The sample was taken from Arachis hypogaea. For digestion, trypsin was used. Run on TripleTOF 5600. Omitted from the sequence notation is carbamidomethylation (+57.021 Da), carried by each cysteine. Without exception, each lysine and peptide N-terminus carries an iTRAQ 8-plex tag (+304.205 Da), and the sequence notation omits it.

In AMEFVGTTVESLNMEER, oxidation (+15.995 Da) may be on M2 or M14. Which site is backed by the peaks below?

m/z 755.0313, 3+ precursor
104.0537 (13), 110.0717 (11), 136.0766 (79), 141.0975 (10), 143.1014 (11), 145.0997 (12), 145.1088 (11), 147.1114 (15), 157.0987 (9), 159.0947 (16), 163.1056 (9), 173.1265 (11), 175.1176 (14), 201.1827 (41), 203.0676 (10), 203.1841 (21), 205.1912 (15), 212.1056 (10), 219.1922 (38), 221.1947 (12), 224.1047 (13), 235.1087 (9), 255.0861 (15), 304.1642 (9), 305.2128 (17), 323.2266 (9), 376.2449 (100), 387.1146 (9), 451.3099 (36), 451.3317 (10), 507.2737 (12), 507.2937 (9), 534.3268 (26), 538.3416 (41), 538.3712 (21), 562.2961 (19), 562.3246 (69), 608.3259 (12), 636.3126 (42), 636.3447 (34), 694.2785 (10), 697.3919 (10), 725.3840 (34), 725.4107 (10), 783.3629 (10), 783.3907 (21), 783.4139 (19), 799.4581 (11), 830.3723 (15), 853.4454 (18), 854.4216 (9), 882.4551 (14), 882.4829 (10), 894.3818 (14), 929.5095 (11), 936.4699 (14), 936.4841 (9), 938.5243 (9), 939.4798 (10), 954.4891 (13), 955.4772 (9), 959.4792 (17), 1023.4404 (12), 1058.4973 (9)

b_3+ at 636.3447, b_4+ at 783.3907 and y_7+ at 894.3818 can be explained by M14 but not by M2. The peptide is AMEFVGTTVESLNM(+15.99)EER; the site is M14.

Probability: 99%
Assignments: {"104.05": "imm M", "175.12": "y_1+", "304.16": "y_2+", "305.21": "tag ion", "376.24": "b_1+", "507.29": "b_2+", "608.33": "a_3+", "636.34": "b_3+", "694.28": "y_5+", "783.39": "b_4+", "882.48": "b_5+", "894.38": "y_7+", "939.48": "b_6+", "1023.44": "y_8+"}
Likely co-fragmented peptide: AWYQTMVSDSDYAEFDNFSK (4+, m/z 753.86): b_2+ 562.32, b_3+ 725.38, y_4+ 799.46, b_4+ 853.45, b_5+ 954.49